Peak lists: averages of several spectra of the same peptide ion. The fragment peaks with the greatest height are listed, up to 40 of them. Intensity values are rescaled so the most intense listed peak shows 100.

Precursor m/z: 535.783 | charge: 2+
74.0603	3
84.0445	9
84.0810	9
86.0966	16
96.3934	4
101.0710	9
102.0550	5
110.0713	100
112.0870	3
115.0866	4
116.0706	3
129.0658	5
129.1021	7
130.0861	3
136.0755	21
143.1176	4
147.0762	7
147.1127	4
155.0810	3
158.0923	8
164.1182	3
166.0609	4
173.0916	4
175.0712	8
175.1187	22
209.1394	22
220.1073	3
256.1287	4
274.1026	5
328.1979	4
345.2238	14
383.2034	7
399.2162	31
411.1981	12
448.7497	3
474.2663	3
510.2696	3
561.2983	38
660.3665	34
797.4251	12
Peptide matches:
  SSVHVSEGIR (99%)
Elemental formula: C44H75N15O16; Theoretical neutral mass: 1069.5516 Da; Matched intensity: 75%; Backbone bonds with an ion: 7 of 9; Order taken from the database: G8-I9
Annotated peaks:
74.0603	3 ?
84.0445	9 Imm-E-H2O
84.0810	9 ?
86.0966	16 Imm-L/I
96.3934	4 ?
101.0710	9 ?
102.0550	5 Imm-E
110.0713	100 Imm-H
112.0870	3 Imm-R-NH3
115.0866	4 ?
116.0706	3 ?
129.0658	5 ?
129.1021	7 ?
130.0861	3 ?
136.0755	21 ?
143.1176	4 ?
147.0762	7 a2+
147.1127	4 ?
155.0810	3 ?
158.0923	8 y1-NH3+
164.1182	3 ?
166.0609	4 ?
173.0916	4 ?
175.0712	8 b2+
175.1187	22 y1+
209.1394	22 ?
220.1073	3 ?
256.1287	4 b3-H2O+
274.1026	5 int SEG
328.1979	4 y3-NH3+
345.2238	14 y3+
383.2034	7 a4+
399.2162	31 y7++
411.1981	12 b4+
448.7497	3 y8++
474.2663	3 y4+
510.2696	3 b5+
561.2983	38 y5+
660.3665	34 y6+
797.4251	12 y7+

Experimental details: Sample species: Escherichia coli. Fragmentation was done with HCD.